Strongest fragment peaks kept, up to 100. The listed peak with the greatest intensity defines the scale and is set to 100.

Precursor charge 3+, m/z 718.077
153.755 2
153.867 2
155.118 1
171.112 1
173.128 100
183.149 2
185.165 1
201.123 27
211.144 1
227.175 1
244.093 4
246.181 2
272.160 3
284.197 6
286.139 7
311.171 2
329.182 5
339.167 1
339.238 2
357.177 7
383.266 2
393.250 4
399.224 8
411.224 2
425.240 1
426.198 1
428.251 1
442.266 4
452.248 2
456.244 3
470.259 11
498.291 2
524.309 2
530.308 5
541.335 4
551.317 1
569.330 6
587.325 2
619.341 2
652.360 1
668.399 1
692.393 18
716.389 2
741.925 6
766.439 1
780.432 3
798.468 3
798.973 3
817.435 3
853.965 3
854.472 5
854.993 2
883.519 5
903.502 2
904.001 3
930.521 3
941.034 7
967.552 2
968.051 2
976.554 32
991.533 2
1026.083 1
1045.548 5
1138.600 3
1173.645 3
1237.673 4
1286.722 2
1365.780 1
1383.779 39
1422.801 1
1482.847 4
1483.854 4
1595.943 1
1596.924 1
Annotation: 246.181 is y2 +VK; 393.250 is y3 +F; 530.308 is y4 +H; 716.389 is y5 +W; 817.435 is y6 +T; 930.521 is y7 +L; 1045.548 is y8 +D; 1173.645 is y9 +K; 587.325 is y9^2; 1286.722 is y10 +L; 1383.779 is y11 +P; 692.393 is y11^2; 1482.847 is y12 +V; 741.925 is y12^2; 1595.943 is y13 +L; 798.468 is y13^2; 883.519 is y15^2 +GL; 941.034 is y16^2 +D; 976.554 is y17^2 +A; 1026.083 is y18^2 +V; 201.123 is b2 +TV; 272.160 is b3 +A; 668.399 is b13^2; 1365.780 is y11-H2O; 967.552 is y17-H2O^2; 426.198 is b5-H2O; 652.360 is b7-H2O; 173.128 is a2; 171.112 is VA internal; 183.149 is PL-CO internal; 211.144 is PL internal; 227.175 is LL internal; 244.093 is ADG internal; 284.197 is GLL internal; 286.139 is VAD internal; 339.238 is PLK internal; 357.177 is ADGL internal; 383.266 is GLLV internal; 399.224 is DGLL internal; 798.973 is y13^2 13C; 968.051 is y17-H2O^2 13C; 1483.854 is y12 13C
ID: TVADGLLVPLKDLTWHFVK, high
Modifications: none; Molecular formula: C103H162N24O26; Share of listed intensity explained: 80%; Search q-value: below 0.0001; Protein match: beta-hydroxyaspartate dehydratase (bhcB, A1B8Z2); Protein positions: 228-246; Order taken from the database: G5-L6, V18-K19

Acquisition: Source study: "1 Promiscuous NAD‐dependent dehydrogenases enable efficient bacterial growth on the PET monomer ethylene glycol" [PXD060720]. Organism of origin: Paracoccus denitrificans SD1. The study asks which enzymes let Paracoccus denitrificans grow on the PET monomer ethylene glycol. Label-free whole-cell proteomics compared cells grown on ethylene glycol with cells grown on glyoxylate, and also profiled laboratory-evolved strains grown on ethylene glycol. Sample conditions: material: cells. Digested with trypsin. Acquired on Orbitrap Exploris 480 with HCD.